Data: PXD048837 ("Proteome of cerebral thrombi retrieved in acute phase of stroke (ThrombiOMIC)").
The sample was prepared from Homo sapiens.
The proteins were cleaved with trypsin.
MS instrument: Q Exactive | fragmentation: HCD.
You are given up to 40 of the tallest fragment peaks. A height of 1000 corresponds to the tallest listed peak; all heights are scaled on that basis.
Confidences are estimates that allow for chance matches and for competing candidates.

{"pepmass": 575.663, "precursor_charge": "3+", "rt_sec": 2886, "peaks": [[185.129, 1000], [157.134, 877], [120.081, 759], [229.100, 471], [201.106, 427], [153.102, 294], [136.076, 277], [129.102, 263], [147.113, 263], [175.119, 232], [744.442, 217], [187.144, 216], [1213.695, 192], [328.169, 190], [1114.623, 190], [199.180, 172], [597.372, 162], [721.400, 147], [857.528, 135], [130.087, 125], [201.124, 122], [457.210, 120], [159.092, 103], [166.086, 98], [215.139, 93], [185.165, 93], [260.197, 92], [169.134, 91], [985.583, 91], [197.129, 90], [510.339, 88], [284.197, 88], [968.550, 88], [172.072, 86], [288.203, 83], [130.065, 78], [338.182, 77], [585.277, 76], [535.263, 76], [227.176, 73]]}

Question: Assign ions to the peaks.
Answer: 147.11: y1 | 260.20: y2 | 187.14: y3(2+) | 510.34: y4 | 597.37: y5 | 744.44: y6 | 857.53: y7 | 985.58: y8 | 1114.62: y9 | 1213.70: y10 | 721.40: y12(2+) | 185.13: b2 | 284.20: b3 | 129.10: y1-H2O | 130.09: y1-NH3 | 968.55: y8-NH3 | 157.13: a2 | 169.13: internal-VP-CO | 197.13: internal-VP | 199.18: internal-LL-CO | 201.11: internal-PM-CO | 227.18: internal-LL | 229.10: internal-PM | 328.17: internal-VPM | 338.18: internal-SHL | 457.21: internal-PMVE | 120.08: Imm-F

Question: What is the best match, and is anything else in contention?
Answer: ALVPMVEQLFSHLLK
P(correct): 99%

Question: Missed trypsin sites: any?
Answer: No site was missed.

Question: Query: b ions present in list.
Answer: b2 and b3.

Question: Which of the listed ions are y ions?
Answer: y1, y2, y3, y4, y5, y6, y7, y8, y9, y10 and y12.

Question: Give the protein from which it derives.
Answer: Huntingtin (HTT, P42858), residues 1133 to 1147.